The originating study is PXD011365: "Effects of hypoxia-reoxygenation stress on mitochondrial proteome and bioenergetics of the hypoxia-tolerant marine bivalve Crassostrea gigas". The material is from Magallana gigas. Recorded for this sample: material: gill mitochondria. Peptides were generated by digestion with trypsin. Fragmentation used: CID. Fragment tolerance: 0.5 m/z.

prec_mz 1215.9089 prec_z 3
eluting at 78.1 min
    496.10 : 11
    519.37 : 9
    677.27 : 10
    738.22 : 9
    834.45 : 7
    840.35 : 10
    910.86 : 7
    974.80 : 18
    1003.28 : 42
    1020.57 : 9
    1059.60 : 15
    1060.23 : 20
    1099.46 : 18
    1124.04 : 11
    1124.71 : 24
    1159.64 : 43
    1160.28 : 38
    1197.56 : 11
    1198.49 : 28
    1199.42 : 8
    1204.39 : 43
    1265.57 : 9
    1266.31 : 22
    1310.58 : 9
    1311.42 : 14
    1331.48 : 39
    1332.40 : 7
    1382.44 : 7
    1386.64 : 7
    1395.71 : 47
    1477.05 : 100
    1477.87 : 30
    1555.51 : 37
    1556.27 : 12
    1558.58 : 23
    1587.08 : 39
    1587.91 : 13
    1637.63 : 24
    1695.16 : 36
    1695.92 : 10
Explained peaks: y4 = 519.37, y7 = 834.45, y8 = 1020.57, y12++ = 738.22, y15++ = 910.86, y17++ = 974.80, y18++ = 1003.28, y19++ = 1059.60, y20++ = 1124.04, y21++ = 1159.64, y23++ = 1265.57, y24++ = 1331.48, y26++ = 1477.05, y27++ = 1558.58, y28++ = 1587.08, y29++ = 1637.63, y30++ = 1695.16, b6-NH3 = 677.27, b7-NH3 = 840.35, b9-NH3 = 1099.46, b10-H2O = 1197.56, b10-NH3 = 1198.49, b11-H2O = 1310.58, b11-NH3 = 1311.42, b12-NH3 = 1382.44, b28-H2O++ = 1555.51, b10-NH3 isotope = 1199.42
Proposed sequence: QEDTGYYQMVIAELGGATEDVINKWAEDWVSK
Estimated probability: 99%
Modifications: none; Formula: C162H241N39O55S; Matched intensity: 67%; Measured neutral mass: 3644.705 Da; Order taken from the database: Q1-E2, Y7-Q8, V10-I11, G16-A17, T18-D20, V21-K24, A26-D28, W29-K32